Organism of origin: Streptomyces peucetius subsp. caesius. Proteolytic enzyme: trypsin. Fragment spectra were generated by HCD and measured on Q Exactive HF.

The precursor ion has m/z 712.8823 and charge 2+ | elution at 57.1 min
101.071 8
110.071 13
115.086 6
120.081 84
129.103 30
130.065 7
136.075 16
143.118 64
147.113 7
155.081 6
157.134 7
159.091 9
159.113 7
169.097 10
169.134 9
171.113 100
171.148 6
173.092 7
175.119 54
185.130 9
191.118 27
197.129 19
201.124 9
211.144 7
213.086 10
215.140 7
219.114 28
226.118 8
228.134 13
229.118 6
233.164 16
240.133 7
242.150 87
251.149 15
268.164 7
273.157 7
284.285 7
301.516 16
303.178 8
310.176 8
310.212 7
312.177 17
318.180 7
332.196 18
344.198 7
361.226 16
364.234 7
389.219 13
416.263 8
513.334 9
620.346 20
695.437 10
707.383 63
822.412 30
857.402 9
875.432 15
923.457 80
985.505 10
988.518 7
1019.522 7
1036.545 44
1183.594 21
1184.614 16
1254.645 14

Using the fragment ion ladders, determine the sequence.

Precursor m/z = 712.8823, charge = 2+, neutral mass = 1423.750 Da.

In the y series, reading runs from the C-terminus and begins at water plus a proton (19.018):
y1 175.119: +156.101 = R
y2 303.178: +128.059 = Q
y3 416.263: +113.085 = L/I
y5 620.346: +204.083 = a gap that may be F + G (this step gives no order)
y6 707.383: +87.037 = S
y7 822.412: +115.029 = D
y8 923.457: +101.045 = T
y9 1036.545: +113.088 = L/I
y11 1254.645: +218.100 = a gap that may be A + F (this step gives no order)
Subtract the last y ion from the whole peptide (MH+): 170.11 = a gap that may be A + V, or G + L/I (this step gives no order)

The b series is read from the N-terminus and starts from a proton (1.007):
b2 171.113: +170.106 = a gap that may be A + V, or G + L/I (this step gives no order)
b3 242.150: +71.037 = A
b4 389.219: +147.069 = F

The steps fix [170.106]AFLTDS[204.083]LQR, where a mass stands for residues that they leave open. Read L as L or I.

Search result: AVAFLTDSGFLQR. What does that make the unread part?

Gap 170.106 -> AV (170.106)
Gap 204.083 -> GF (204.090)
Its calculated mass is 1423.746 Da, and the precursor gives 1423.750.

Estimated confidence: very high, 99%
Labelled peaks:
- 175.119: y_1
- 303.178: y_2
- 416.263: y_3
- 620.346: y_5
- 707.383: y_6
- 822.412: y_7
- 923.457: y_8
- 1036.545: y_9
- 1254.645: y_11
- 171.113: b_2
- 242.150: b_3
- 389.219: b_4
- 1019.522: y_9-NH3
- 143.118: a_2
- 361.226: a_4
- 191.118: internal AF-CO
- 197.129: internal LT-H2O
- 215.140: internal LT
- 219.114: internal AF
- 318.180: internal VAF
- 332.196: internal AFL
- 101.071: imm Q
- 120.081: imm F